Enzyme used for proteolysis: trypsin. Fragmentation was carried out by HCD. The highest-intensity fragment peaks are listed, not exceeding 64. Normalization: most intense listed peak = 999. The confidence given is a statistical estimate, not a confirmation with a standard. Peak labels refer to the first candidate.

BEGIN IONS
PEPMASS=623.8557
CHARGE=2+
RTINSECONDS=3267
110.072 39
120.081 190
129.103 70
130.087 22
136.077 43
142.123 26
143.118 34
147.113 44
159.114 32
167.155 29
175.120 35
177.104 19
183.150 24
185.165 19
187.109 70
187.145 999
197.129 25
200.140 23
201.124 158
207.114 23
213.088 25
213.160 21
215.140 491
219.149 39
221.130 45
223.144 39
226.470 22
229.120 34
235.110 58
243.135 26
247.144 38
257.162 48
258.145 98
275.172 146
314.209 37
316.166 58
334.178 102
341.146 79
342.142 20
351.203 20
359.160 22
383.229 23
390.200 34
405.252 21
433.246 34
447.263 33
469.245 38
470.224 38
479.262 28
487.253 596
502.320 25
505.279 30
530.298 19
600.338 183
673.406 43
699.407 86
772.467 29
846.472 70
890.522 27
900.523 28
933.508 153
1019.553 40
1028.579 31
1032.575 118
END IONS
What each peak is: y1 147.113, y2 275.172, y3 390.200, y4 487.253, y5 600.338, y6 699.407, y7 846.472, y8 933.508, y9 1032.575, b2 215.140, b3 314.209, y1-H2O 129.103, y1-NH3 130.087, y2-H2O 257.162, y2-NH3 258.145, y4-H2O 469.245, y4-NH3 470.224, b2-H2O 197.129, b4-H2O 383.229, b5-H2O 530.298, a2 187.145, int VS-CO 159.114, int IV-CO 185.165, int VS 187.109, int SF-CO 207.114, int PD 213.088, int IV 213.160, int FV-CO 219.149, int SF 235.110, int FV 247.144, int VSF-H2O 316.166, int VSF 334.178, int PDQ 341.146, int VSFV 433.246, int IVSF 447.263, Imm-F 120.081
Best hit: TIVSFVLPDQK
Chance of being right: 0.99
Error: -0.0 ppm; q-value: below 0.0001; Residues the ladder does not order: T1-I2